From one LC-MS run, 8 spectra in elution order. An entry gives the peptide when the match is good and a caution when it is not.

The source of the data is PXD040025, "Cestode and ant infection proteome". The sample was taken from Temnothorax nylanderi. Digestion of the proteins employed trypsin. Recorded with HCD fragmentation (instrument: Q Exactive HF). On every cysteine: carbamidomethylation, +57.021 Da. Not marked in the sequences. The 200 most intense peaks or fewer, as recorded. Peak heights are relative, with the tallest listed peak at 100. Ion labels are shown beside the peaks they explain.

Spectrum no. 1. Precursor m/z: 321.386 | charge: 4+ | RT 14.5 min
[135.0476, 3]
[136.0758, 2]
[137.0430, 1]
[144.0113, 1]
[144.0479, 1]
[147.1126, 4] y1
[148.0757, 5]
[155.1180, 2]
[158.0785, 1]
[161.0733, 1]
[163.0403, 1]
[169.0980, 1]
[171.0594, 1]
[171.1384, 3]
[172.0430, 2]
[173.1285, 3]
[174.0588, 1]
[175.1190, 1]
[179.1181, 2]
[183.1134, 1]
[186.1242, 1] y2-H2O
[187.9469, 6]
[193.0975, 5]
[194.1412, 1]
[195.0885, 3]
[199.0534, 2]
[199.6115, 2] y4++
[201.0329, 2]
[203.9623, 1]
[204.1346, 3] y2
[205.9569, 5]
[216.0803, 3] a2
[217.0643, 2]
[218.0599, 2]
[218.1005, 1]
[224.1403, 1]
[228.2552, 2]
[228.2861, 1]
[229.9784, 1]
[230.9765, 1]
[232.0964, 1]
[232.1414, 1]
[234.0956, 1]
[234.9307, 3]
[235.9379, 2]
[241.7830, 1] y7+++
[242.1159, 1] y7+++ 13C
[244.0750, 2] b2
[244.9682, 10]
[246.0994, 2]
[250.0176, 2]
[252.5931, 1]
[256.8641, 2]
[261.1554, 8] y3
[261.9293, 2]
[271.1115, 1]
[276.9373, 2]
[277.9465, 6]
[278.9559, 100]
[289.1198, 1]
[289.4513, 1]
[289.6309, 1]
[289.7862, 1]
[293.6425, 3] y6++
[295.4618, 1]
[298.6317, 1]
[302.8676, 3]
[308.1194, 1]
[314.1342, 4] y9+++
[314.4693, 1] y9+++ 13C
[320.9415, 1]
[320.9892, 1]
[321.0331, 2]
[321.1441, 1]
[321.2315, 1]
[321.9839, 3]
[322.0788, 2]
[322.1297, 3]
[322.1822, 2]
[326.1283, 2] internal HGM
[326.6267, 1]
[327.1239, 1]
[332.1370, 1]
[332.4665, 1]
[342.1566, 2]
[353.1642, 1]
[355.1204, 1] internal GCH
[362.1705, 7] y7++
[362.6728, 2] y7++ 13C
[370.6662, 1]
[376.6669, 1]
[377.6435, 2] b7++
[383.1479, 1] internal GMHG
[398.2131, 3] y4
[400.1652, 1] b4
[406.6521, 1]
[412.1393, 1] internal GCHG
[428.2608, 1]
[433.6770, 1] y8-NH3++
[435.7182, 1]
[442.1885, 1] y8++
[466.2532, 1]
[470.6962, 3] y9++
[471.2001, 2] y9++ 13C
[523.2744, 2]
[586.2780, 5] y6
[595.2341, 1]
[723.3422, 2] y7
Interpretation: CT[-18.0106]VGCHGMHGGK [0.90]

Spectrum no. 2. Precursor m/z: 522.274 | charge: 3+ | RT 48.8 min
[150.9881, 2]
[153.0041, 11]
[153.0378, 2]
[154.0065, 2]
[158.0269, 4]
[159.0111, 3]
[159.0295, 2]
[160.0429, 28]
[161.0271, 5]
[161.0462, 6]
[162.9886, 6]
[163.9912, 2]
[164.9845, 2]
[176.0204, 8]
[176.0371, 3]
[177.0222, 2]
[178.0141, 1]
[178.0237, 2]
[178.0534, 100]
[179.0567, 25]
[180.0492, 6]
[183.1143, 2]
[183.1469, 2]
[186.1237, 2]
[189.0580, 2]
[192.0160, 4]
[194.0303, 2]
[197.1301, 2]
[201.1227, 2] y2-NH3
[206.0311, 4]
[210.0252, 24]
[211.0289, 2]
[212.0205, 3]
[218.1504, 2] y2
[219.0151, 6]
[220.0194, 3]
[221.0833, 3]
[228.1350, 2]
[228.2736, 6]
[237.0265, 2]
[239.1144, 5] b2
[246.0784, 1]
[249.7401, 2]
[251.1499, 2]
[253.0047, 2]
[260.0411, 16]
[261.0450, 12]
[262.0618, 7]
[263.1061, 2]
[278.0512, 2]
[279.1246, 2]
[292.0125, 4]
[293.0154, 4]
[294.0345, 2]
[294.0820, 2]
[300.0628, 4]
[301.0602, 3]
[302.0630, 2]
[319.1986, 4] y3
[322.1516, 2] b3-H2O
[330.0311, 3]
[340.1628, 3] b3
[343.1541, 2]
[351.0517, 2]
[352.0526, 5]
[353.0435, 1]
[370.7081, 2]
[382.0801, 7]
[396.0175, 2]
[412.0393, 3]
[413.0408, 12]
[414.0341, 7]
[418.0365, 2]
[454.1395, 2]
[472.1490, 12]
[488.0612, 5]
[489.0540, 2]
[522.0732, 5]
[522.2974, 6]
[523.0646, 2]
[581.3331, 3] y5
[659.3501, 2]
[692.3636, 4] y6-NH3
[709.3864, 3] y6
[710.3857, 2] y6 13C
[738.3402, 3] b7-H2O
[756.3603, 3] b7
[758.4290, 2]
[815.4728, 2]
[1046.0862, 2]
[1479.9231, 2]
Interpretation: THTISSEVQYVTAK at M+1 [0.90]

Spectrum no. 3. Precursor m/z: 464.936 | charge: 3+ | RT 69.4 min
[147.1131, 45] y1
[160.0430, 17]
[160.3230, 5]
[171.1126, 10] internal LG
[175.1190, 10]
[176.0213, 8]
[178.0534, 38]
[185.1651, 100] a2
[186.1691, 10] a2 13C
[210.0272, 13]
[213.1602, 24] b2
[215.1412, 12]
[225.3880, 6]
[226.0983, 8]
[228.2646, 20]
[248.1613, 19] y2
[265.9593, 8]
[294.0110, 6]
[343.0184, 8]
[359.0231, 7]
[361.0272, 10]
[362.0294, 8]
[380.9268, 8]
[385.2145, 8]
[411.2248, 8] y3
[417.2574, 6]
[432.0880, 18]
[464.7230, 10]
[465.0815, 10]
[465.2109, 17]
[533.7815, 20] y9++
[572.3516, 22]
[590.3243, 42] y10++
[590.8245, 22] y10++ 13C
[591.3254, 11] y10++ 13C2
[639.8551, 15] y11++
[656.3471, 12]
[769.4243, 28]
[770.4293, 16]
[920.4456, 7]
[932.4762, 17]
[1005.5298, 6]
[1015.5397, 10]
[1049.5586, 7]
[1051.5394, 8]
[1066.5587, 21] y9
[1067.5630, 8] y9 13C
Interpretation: IVLGVDRLDYTK at M+1 [0.99]

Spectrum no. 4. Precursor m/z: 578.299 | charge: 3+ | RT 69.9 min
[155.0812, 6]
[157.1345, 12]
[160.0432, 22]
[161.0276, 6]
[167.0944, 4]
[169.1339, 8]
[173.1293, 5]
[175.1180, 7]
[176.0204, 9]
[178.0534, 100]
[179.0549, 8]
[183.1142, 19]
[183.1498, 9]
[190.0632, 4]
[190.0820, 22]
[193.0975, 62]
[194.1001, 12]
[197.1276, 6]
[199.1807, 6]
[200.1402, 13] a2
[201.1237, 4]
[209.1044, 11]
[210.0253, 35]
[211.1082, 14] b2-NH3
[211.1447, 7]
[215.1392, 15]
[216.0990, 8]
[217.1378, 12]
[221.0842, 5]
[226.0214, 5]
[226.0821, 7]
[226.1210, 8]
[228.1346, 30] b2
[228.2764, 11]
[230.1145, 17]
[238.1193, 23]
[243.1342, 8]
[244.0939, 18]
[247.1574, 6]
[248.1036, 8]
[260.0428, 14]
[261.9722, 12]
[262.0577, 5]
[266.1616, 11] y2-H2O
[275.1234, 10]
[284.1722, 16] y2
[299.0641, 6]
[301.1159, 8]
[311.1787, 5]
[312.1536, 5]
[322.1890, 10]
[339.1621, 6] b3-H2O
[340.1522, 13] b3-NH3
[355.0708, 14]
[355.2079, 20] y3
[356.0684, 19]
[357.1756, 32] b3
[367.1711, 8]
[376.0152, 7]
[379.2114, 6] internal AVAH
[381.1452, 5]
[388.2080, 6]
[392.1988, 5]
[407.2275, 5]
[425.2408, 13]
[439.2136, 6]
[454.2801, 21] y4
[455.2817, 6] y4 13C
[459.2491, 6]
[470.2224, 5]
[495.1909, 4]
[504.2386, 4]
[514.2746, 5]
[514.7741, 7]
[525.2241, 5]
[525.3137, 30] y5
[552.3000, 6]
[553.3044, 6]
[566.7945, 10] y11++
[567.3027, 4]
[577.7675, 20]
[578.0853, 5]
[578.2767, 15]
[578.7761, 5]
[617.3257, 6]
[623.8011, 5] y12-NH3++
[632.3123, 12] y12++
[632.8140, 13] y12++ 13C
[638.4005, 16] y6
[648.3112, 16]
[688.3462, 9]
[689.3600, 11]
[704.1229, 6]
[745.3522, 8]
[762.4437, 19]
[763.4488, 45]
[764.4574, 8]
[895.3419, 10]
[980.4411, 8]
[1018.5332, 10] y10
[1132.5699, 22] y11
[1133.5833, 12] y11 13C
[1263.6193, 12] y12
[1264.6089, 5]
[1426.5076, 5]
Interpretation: LNEIMND[-18.0106]GPELAVAHK [0.60]; else LNEIMNDGPE[-18.0106]LAVAHK [0.30]
Too few site-determining ions to place the modification firmly.

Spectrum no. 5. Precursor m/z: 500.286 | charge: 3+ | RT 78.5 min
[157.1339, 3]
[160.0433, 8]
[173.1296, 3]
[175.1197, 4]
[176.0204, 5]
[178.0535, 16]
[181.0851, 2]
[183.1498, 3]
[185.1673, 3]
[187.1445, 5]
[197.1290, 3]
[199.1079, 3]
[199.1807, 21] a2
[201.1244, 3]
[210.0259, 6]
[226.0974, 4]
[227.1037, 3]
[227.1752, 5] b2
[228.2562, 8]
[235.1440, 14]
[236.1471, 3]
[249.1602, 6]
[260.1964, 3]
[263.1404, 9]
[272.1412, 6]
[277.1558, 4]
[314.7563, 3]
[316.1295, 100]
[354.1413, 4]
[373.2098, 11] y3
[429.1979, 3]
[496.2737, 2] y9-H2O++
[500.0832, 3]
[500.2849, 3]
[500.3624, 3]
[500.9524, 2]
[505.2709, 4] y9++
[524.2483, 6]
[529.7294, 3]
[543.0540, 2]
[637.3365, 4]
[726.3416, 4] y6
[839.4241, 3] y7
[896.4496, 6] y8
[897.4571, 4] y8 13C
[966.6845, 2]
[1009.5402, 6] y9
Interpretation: LLYVIGIHTDPEK at M+1 [0.99]

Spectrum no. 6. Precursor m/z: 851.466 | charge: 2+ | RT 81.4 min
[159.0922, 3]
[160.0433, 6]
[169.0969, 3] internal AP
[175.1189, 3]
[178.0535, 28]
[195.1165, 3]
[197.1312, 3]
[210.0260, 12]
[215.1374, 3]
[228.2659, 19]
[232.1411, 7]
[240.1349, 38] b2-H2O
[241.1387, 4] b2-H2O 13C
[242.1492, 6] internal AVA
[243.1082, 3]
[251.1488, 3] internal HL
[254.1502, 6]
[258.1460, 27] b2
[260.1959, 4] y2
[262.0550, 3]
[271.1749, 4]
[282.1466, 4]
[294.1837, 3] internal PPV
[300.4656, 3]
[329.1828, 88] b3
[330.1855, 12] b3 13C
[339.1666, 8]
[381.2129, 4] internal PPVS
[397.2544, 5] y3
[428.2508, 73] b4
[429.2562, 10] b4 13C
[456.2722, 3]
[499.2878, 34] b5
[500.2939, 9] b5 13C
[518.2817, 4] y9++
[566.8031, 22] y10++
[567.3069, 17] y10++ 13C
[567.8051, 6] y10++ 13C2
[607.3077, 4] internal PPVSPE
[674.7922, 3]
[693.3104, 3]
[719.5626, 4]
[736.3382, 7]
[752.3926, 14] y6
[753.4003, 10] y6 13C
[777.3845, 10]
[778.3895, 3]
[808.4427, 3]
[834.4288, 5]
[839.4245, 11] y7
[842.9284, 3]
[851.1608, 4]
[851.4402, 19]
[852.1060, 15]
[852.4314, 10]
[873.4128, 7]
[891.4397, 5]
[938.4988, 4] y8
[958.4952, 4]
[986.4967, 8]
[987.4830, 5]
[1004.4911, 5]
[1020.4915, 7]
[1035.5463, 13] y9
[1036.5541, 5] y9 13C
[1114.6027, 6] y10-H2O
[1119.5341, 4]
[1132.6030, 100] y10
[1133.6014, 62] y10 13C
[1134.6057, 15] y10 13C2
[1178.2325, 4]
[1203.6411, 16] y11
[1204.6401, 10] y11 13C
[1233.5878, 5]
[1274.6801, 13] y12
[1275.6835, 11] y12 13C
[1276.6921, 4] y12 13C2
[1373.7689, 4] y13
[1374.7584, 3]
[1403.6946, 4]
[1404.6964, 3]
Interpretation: [+43.0058]-TLAVAAPPVSPEEHLK [0.90]

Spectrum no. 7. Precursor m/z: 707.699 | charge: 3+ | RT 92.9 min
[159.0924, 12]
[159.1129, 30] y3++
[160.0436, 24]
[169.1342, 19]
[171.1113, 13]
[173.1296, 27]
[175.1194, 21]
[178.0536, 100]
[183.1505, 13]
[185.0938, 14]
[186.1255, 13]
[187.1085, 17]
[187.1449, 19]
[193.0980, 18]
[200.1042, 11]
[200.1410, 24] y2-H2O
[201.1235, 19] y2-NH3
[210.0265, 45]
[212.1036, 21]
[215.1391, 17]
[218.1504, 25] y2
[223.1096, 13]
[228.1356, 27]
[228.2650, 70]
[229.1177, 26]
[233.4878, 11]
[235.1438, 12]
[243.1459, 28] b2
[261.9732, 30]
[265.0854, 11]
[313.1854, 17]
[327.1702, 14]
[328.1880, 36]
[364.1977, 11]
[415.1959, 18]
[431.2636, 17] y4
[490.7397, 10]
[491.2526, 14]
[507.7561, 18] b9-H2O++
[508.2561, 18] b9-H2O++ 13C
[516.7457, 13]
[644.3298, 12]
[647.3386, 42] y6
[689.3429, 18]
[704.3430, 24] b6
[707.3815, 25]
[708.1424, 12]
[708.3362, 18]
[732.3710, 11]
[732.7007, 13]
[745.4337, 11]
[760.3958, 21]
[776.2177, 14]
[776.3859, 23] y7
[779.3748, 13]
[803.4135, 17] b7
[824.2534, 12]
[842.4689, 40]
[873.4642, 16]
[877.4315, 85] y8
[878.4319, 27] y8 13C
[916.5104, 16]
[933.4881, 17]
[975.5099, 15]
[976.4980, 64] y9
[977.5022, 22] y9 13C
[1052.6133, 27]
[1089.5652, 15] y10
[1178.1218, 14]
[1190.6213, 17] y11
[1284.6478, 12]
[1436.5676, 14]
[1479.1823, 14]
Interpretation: AK[+43.0058]FQEGVQTLVTESENVAK [0.85]

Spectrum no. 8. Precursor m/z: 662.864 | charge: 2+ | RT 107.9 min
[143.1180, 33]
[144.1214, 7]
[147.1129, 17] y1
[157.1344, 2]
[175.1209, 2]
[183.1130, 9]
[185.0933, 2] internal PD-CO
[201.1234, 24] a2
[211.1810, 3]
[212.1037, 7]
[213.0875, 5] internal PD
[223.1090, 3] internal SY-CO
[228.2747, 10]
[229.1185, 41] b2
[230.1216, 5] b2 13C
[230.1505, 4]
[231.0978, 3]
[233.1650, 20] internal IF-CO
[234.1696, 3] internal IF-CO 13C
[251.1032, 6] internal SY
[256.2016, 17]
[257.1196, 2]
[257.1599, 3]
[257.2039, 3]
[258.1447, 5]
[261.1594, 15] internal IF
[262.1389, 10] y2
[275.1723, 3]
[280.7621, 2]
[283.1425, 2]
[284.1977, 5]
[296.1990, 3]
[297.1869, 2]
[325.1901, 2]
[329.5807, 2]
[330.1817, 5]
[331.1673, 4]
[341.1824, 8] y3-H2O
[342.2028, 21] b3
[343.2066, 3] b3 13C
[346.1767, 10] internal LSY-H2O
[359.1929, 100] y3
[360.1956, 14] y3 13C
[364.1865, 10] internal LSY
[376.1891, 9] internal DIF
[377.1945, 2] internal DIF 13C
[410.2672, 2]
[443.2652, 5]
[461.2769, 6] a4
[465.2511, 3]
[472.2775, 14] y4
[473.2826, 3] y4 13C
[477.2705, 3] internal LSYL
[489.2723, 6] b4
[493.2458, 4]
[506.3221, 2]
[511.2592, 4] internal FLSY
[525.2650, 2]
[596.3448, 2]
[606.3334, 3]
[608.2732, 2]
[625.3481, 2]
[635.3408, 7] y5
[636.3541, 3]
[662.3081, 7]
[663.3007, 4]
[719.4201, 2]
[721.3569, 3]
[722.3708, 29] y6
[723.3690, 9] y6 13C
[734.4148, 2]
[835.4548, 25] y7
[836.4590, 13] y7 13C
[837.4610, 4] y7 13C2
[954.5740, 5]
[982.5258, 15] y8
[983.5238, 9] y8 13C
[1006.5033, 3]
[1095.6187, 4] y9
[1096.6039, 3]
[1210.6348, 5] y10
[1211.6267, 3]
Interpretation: LDIFLSYLPDK at M+1 [0.99]